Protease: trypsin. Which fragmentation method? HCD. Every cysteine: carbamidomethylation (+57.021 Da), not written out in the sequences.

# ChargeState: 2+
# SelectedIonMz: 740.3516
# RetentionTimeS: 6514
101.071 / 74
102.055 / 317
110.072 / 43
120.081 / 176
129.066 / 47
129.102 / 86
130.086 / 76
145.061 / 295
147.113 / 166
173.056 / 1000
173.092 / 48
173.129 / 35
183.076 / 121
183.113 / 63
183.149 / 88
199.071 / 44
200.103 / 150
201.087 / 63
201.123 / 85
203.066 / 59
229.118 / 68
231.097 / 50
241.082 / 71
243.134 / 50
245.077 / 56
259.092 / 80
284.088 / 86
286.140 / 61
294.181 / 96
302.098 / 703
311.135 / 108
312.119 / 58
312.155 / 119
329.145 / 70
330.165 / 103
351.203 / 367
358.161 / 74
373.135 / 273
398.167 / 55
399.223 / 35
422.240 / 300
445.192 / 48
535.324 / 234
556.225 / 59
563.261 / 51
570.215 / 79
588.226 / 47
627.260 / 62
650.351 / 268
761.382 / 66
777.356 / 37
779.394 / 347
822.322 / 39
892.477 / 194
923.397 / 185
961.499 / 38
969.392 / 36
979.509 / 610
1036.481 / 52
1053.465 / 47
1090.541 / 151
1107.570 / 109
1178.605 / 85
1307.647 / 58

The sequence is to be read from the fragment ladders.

The 2+ precursor ion, m/z 740.3516, has neutral mass 1478.689 Da.

We read the y series from the C-terminus, starting from water plus a proton (19.018):
y1 147.113: +128.095 = K
y2 294.181: +147.068 = F
y3 351.203: +57.022 = G
y4 422.240: +71.037 = A
y5 535.324: +113.084 = L/I
y6 650.351: +115.027 = D
y7 779.394: +129.043 = E
y8 892.477: +113.083 = L/I
y9 979.509: +87.032 = S
y10 1107.570: +128.061 = Q
y11 1178.605: +71.035 = A
y12 1307.647: +129.042 = E
Last y -> MH+ (whole peptide): 172.05 = perhaps D + G (order unknown)

b-ion series, N-terminus onward, starting at 1.007 (a proton):
b 173.056: +172.049 = perhaps D + G (order unknown)
b 302.098: +129.042 = E
b 373.135: +71.037 = A
b 588.226: +215.091 = perhaps N + T, or Q + S (order unknown)

Combined: <gap 172.049>EAQSLEDLAGFK. These steps give only the mass of each gap. Read L as L or I.

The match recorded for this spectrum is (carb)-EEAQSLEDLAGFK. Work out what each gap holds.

The gap of 172.049 is (carb)-E, calculated 172.048.
Peptide mass: 1478.689 Da (calculated).

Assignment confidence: 99%
Assigned peaks:
imm Q: 101.07
imm E: 102.06
imm F: 120.08
AG internal: 129.07
y(1)-H2O+: 129.10
y(1)-NH3+: 130.09
a(1)+: 145.06
y(1)+: 147.11
b(1)+: 173.06
EA-CO internal: 173.09
SL-CO internal: 173.13
EA-H2O internal: 183.08
SL-H2O internal: 183.11
AQ internal: 200.10
EA internal: 201.09
SL internal: 201.12
DL internal: 229.12
LE internal: 243.13
ED internal: 245.08
b(2)-H2O+: 284.09
y(2)+: 294.18
b(2)+: 302.10
EAQ-H2O internal: 311.14
SLE-H2O internal: 312.16
EAQ internal: 329.15
SLE internal: 330.17
y(3)+: 351.20
LED internal: 358.16
b(3)+: 373.14
y(4)+: 422.24
SLED internal: 445.19
y(5)+: 535.32
b(5)-H2O+: 570.22
b(5)+: 588.23
y(6)+: 650.35
y(7)-H2O+: 761.38
y(7)+: 779.39
y(8)+: 892.48
y(9)-H2O+: 961.50
y(9)+: 979.51
y(10)-NH3+: 1090.54
y(10)+: 1107.57
y(11)+: 1178.61
y(12)+: 1307.65